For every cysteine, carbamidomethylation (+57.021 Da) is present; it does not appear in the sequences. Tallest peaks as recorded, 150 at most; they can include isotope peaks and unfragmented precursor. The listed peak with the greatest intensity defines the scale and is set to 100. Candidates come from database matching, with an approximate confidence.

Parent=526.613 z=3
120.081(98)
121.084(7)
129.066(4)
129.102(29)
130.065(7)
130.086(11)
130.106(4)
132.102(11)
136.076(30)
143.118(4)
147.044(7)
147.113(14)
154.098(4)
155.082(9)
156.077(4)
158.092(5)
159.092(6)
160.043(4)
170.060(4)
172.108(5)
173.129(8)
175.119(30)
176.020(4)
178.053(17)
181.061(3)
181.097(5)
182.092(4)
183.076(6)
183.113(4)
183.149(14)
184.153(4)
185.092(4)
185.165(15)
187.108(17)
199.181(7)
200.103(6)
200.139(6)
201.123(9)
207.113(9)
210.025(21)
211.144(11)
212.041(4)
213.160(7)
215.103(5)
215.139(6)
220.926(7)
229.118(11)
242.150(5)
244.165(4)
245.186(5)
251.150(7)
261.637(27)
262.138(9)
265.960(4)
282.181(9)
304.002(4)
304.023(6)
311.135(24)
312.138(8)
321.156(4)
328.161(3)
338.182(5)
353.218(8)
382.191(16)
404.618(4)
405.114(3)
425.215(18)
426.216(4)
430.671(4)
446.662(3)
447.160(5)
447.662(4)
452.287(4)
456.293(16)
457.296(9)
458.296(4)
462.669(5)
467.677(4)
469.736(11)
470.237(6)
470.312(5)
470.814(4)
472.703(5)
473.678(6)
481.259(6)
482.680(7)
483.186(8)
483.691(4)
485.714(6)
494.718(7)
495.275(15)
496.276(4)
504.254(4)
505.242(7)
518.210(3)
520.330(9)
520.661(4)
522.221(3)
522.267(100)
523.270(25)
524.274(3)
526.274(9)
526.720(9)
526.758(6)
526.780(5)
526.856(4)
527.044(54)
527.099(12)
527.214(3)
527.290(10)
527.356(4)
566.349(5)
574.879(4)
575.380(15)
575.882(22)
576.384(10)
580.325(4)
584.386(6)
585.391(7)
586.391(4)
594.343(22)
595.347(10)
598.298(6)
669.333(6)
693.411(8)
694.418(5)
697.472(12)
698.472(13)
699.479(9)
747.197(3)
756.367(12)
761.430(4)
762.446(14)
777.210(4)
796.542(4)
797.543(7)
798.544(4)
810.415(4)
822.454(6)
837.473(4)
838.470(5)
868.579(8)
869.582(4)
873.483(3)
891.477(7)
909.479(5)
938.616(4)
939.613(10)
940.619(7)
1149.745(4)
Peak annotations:
- 120.081: immonium F
- 121.084: immonium F 13C
- 136.076: immonium Y
- 158.092: y1-NH3
- 175.119: y1
- 261.637: y4++
- 262.138: y4++ 13C
- 321.156: y2-NH3
- 338.182: y2
- 382.191: b3
- 425.215: y3
- 426.216: y3 13C
- 481.259: internal-MHLV
- 495.275: b4
- 496.276: b4 13C
- 504.254: y4-H2O
- 505.242: y4-NH3
- 522.267: y4
- 523.270: y4 13C
- 524.274: y4 13C2
- 566.349: a5
- 594.343: b5
- 595.347: b5 13C
- 669.333: y5
- 693.411: b6
- 694.418: b6 13C
- 756.367: y6
- 822.454: b7
- 891.477: b8-H2O
- 909.479: b8
Best match: LMHLVVESFPSYR
Match confidence: 99%
Modified residues: none | Monoisotopic mass: 1576.8072 Da | Explained intensity: 36% | Backbone bonds with an ion: 10 of 12 | Protein match: Queuosine 5'-phosphate N-glycosylase/hydrolase (QNG1, Q5T6V5) | Taxon: Homo sapiens | Order not shown by the fragments: L1-H3
Probably mixed in: QAQVPLAAVIKPLAR, charge 3, m/z 525.66; its peaks: b2 200.103, b3 328.161, y4 456.293, y5 584.386, y6 697.472, y7 796.542, y9 938.616

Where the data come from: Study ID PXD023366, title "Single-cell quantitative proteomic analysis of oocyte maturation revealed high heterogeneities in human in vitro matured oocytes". Origin (species): Homo sapiens. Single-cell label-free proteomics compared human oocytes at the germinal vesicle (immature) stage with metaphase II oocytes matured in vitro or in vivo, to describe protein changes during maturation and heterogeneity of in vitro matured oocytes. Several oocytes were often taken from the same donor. Single oocytes lysed in RapiGest, reduced with DTT, alkylated with iodoacetamide, digested with trypsin, desalted on StageTips; label-free LC-MS/MS on a Q Exactive HF. Conditions of this sample: material: oocyte (single cell); time: metaphase II; treatment: in vitro maturation. Digestion: trypsin. Note that the data were acquired on Q Exactive HF with HCD fragmentation.